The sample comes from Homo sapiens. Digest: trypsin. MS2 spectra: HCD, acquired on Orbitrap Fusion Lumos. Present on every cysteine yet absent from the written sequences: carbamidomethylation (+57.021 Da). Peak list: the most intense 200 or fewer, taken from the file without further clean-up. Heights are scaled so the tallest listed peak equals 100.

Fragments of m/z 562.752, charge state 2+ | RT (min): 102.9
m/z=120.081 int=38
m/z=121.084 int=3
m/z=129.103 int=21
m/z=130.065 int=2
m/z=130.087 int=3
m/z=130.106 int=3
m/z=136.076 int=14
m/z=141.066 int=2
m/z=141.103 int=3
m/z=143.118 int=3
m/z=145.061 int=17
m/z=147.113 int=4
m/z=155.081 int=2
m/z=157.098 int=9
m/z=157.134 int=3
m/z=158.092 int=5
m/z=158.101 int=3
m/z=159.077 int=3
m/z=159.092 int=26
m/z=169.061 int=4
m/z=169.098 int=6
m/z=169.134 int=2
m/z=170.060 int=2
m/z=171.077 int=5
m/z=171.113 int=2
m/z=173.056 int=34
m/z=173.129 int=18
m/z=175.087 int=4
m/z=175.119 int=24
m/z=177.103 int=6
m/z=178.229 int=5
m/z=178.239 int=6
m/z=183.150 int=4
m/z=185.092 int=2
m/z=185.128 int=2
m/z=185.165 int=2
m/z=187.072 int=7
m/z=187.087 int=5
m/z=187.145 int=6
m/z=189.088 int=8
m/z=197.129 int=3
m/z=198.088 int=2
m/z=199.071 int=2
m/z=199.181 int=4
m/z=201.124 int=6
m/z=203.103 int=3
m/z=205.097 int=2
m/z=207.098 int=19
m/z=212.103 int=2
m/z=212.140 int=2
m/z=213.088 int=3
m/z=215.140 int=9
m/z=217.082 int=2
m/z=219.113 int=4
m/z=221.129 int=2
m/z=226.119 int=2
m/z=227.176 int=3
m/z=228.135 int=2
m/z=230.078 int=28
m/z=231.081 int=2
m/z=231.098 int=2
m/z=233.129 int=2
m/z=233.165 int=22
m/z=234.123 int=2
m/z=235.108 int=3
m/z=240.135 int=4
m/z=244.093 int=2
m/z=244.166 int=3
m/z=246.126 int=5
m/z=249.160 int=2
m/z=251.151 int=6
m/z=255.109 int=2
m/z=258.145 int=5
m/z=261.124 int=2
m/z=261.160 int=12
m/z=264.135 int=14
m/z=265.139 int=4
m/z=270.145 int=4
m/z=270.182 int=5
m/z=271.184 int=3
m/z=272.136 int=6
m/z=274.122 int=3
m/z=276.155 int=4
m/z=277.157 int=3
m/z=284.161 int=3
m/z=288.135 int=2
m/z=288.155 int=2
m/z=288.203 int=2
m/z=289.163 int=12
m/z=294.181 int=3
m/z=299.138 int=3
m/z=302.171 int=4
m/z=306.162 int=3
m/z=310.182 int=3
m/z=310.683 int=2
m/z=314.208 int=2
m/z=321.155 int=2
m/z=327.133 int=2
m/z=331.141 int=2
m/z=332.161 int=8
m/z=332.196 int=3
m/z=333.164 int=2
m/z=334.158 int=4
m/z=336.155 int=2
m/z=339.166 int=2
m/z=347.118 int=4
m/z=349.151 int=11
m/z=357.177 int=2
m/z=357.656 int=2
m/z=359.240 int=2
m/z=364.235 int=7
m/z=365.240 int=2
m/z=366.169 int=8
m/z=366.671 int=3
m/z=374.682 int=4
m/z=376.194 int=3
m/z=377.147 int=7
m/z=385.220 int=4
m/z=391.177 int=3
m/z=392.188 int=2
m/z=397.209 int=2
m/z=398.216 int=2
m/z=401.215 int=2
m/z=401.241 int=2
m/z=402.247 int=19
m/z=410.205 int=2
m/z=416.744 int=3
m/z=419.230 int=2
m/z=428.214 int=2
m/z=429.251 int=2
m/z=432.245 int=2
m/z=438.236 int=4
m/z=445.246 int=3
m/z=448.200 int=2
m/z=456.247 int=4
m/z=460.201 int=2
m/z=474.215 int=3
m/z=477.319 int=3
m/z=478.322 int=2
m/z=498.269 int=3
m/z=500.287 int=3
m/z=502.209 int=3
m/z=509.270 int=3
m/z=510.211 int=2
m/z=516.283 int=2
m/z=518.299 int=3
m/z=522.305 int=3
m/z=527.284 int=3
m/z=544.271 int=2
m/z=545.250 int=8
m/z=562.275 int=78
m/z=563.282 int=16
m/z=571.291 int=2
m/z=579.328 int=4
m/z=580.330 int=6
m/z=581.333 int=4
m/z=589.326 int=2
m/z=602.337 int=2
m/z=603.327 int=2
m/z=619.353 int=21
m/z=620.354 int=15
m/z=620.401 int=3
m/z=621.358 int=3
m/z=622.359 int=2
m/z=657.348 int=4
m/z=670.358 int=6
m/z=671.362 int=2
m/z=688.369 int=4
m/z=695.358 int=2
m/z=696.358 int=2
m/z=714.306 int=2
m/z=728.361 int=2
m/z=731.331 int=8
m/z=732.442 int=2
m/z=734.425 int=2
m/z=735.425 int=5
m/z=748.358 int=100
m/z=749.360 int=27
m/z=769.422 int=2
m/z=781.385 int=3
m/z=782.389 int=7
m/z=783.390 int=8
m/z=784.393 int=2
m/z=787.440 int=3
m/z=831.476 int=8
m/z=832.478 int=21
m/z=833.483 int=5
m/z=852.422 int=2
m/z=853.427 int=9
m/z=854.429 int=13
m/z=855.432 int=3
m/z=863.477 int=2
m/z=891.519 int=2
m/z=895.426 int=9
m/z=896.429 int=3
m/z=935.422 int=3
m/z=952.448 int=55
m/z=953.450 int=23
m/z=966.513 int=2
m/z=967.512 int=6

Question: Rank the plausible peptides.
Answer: [+43.0058]-EGFWCLNR [90%]

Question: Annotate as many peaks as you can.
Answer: 120.081 = imm F, 121.084 = imm F M+1, 145.061 = a1, 158.092 = y1-NH3, 159.092 = imm W, 173.056 = b1, 175.119 = y1, 177.103 = internal GF-CO, 205.097 = internal GF, 228.135 = internal LN, 230.078 = b2, 231.081 = b2 M+1, 246.126 = internal CL-CO, 272.136 = y2-NH3, 274.122 = internal CL, 289.163 = y2, 306.162 = internal FW-CO, 334.158 = internal FW, 347.118 = internal WC, 349.151 = a3, 366.169 = y5-NH3^2+, 366.671 = y5-NH3^2+ M+1, 374.682 = y5^2+, 377.147 = b3, 385.220 = y3-NH3, 391.177 = internal GFW, 402.247 = y3, 460.201 = internal WCL, 544.271 = y4-H2O, 545.250 = y4-NH3, 731.331 = y5-NH3, 748.358 = y5, 749.360 = y5 M+1, 895.426 = y6, 896.429 = y6 M+1, 935.422 = y7-NH3, 952.448 = y7, 953.450 = y7 M+1

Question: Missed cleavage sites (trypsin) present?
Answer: The peptide contains none.

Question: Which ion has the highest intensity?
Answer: The ion y5 accounts for m/z 748.358: the last 5 residues (WCLNR), charge 1+.

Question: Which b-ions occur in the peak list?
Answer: b1, b2 and b3.